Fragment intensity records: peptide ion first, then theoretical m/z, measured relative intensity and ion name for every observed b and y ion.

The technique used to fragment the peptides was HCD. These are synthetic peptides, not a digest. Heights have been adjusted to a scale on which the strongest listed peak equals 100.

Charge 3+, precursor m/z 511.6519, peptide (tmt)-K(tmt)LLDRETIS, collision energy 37
106.0499 = 15.5 = y_1,
219.1339 = 11.9 = y_2,
294.2177 = 31.0 = b_1++,
350.7597 = 19.0 = b_2++,
407.3018 = 22.6 = b_3++,
464.8152 = 100.0 = b_4++,
542.8658 = 9.5 = b_5++,
605.3253 = 53.6 = y_5,
657.9109 = 25.0 = b_7++,
714.4529 = 6.0 = b_8++,
720.3522 = 10.7 = y_6,
833.4363 = 20.2 = y_7,
946.5204 = 31.0 = y_8

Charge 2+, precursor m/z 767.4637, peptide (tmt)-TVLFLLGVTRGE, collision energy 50
148.0604 = 3.0 = y_1,
205.0819 = 5.0 = y_2,
331.2179 = 100.0 = b_1,
361.1830 = 10.0 = y_3,
430.2863 = 77.0 = b_2,
462.2307 = 7.0 = y_4,
543.3704 = 83.0 = b_3,
561.2991 = 2.0 = y_5,
602.3585 = 2.0 = y_11++,
618.3206 = 7.0 = y_6,
690.4388 = 58.0 = b_4,
731.4046 = 4.0 = y_7,
803.5228 = 19.0 = b_5,
844.4887 = 4.0 = y_8,
916.6069 = 2.0 = b_6,
973.6284 = 2.0 = b_7,
991.5571 = 3.0 = y_9,
1104.6411 = 2.0 = y_10,
1203.7096 = 1.0 = y_11

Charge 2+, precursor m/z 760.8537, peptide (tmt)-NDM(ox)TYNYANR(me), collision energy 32
189.1346 = 64.0 = y_1,
303.1775 = 3.0 = y_2,
344.2131 = 30.0 = b_1,
374.2146 = 6.0 = y_3,
459.2401 = 100.0 = b_2,
537.2780 = 15.0 = y_4,
606.2755 = 6.0 = b_3,
651.3209 = 7.0 = y_5,
707.3232 = 25.0 = b_4,
814.3842 = 44.0 = y_6,
870.3865 = 10.0 = b_5,
915.4319 = 13.0 = y_7,
984.4294 = 16.0 = b_6,
1062.4673 = 15.0 = y_8,
1147.4928 = 9.0 = b_7,
1177.4943 = 7.0 = y_9,
1218.5299 = 9.0 = b_8,
1332.5728 = 8.0 = b_9

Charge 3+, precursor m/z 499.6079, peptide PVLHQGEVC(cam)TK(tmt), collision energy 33
197.1284 = 11.0 = b_2,
239.1653 = 4.0 = y_2++,
288.1686 = 8.0 = b_5++,
316.6794 = 7.0 = b_6++,
319.1807 = 19.0 = y_3++,
376.2757 = 70.0 = y_1,
381.2007 = 53.0 = b_7++,
430.7349 = 11.0 = b_8++,
447.2714 = 11.0 = b_4,
477.3234 = 100.0 = y_2,
575.3300 = 8.0 = b_5,
594.3057 = 9.0 = y_8++,
632.3515 = 3.0 = b_6,
637.3541 = 76.0 = y_3,
736.4225 = 12.0 = y_4,
761.3940 = 38.0 = b_7,
860.4625 = 14.0 = b_8,
922.4865 = 7.0 = y_6

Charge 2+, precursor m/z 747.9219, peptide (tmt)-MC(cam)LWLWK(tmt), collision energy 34
361.2107 = 59.0 = b_1,
376.2757 = 100.0 = y_1,
521.2413 = 46.0 = b_2,
562.3550 = 100.0 = y_2,
634.3254 = 61.0 = b_3,
675.4391 = 74.0 = y_3,
820.4047 = 87.0 = b_4,
861.5184 = 66.0 = y_4,
933.4888 = 73.0 = b_5,
974.6025 = 28.0 = y_5,
1119.5681 = 21.0 = b_6,
1134.6332 = 27.0 = y_6

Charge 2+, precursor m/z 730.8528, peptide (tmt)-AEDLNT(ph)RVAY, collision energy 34
182.0812 = 6.0 = y_1,
253.1183 = 8.0 = y_2,
301.2073 = 17.0 = b_1,
430.2499 = 14.0 = b_2,
508.2878 = 29.0 = y_4,
545.2769 = 100.0 = b_3,
555.2631 = 10.0 = b_7++,
604.7973 = 8.0 = b_8++,
640.3159 = 13.0 = b_9++,
658.3609 = 19.0 = b_4,
772.4039 = 23.0 = b_5,
916.4288 = 6.0 = y_7,
1208.5874 = 13.0 = b_8

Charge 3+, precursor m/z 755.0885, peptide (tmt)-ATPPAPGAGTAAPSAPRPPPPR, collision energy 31
175.1190 = 5.0 = y_1,
301.2073 = 17.0 = b_1,
402.2550 = 51.0 = b_2,
408.7456 = 2.0 = y_7++,
536.3065 = 4.0 = y_10++,
563.3300 = 16.0 = y_5,
571.8251 = 2.0 = y_11++,
607.3436 = 2.0 = y_12++,
667.3976 = 26.0 = b_5,
750.4075 = 6.0 = y_16++,
798.9339 = 19.0 = y_17++,
850.9677 = 15.0 = b_17++,
882.9788 = 15.0 = y_19++,
892.5090 = 2.0 = b_8,
931.5052 = 100.0 = y_20++,
982.0291 = 25.0 = y_21++,
1045.0732 = 6.0 = b_21++,
1071.6058 = 5.0 = y_10,
1192.6523 = 5.0 = b_12

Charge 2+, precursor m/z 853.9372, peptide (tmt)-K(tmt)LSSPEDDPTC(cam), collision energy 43
179.0485 = 100.0 = y_1,
280.0962 = 88.0 = y_2,
377.1489 = 42.0 = y_3,
486.3181 = 1.0 = b_5++,
492.1759 = 2.0 = y_4,
550.8394 = 14.0 = b_6++,
587.4281 = 53.0 = b_1,
608.3529 = 33.0 = b_7++,
665.8664 = 38.0 = b_8++,
700.5121 = 15.0 = b_2,
714.3928 = 2.0 = b_9++,
787.5442 = 15.0 = b_3,
874.5762 = 12.0 = b_4,
1100.6716 = 3.0 = b_6,
1215.6985 = 6.0 = b_7,
1330.7255 = 5.0 = b_8